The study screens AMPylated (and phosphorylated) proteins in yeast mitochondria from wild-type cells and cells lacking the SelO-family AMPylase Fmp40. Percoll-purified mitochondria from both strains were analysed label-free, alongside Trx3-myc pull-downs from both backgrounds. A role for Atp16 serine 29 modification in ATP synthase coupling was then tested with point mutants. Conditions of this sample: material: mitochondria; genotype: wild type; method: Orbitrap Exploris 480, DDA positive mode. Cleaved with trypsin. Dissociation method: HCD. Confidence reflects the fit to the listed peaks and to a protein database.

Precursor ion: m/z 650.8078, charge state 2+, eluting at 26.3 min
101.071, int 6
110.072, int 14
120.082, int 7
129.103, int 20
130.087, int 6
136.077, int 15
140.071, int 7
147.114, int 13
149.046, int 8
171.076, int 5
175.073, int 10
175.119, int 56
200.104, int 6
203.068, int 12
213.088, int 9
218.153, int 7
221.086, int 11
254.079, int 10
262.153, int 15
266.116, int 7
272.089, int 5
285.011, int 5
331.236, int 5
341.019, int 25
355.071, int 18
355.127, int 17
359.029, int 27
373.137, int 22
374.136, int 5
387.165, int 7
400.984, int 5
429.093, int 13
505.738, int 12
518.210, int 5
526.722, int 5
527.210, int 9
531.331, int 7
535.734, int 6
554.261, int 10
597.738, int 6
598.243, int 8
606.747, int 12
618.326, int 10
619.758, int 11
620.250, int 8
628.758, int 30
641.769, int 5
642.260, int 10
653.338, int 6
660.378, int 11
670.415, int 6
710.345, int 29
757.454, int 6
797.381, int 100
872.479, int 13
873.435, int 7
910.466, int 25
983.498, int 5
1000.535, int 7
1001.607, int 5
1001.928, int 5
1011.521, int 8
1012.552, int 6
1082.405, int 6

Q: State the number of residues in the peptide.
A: The peptide is 12 residues long.

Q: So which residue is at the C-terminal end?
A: R, arginine.

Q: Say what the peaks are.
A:
175.119	y1+
262.153	y2+
554.261	y4+
653.338	y5+
710.345	y6+
797.381	y7+
910.466	y8+
1011.521	y9+
203.068	b2+
272.089	b3-H2O+
373.137	b4-H2O+
175.073	a2+
136.077	Y immonium

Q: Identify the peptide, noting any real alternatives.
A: DSSTISGVYESR
Chance of being right: 99%
Probably co-isolated: ETAQDSPELLAK (2+), giving y1+ 147.114, y2+ 218.153, y3+ 331.236, y6+ 670.415, y7+ 757.454, y8+ 872.479, y9+ 1000.535